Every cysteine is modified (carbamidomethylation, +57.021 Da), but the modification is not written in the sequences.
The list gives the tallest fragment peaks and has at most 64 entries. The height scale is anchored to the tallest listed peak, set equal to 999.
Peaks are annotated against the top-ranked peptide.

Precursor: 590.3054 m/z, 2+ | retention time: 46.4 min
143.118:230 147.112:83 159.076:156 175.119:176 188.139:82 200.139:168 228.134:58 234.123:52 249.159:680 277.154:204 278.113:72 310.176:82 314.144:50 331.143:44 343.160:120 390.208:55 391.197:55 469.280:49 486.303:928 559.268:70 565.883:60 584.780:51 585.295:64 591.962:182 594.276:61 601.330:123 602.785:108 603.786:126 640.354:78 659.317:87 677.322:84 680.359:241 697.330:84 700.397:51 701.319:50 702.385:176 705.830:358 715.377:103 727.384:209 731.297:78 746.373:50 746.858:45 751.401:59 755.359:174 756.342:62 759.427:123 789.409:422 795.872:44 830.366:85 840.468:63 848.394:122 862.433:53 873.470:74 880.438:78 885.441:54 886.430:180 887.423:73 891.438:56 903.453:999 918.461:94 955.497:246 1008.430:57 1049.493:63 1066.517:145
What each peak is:
y1	175.12
y4	486.30
y5	601.33
y7	789.41
y8	903.45
y9	1066.52
b2	277.15
b3	391.20
y4-17	469.28
y8-18	885.44
y8-17	886.43
y9-17	1049.49
a2	249.16
int. YN	278.11
Candidates:
  LYNSTDPTLR (99%)
Monoisotopic mass: 1178.5932 Da
Explained intensity: 45%
From protein: Unconventional myosin-Ig (MYO1G, B0I1T2)
Residues: 547-556
Observed mass: 1178.596 Da
Order not shown by the fragments: S4-T5, P7-L9

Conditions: Species: Homo sapiens. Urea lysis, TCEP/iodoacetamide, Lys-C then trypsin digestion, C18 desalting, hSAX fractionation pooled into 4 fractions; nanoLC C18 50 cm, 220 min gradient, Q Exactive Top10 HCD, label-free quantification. Experimental condition: strain: NB4; material: cells; medium: RPMI-1640; method: label-free nanoLC-MS/MS, Q Exactive, Top10 HCD. Fragmentation = HCD.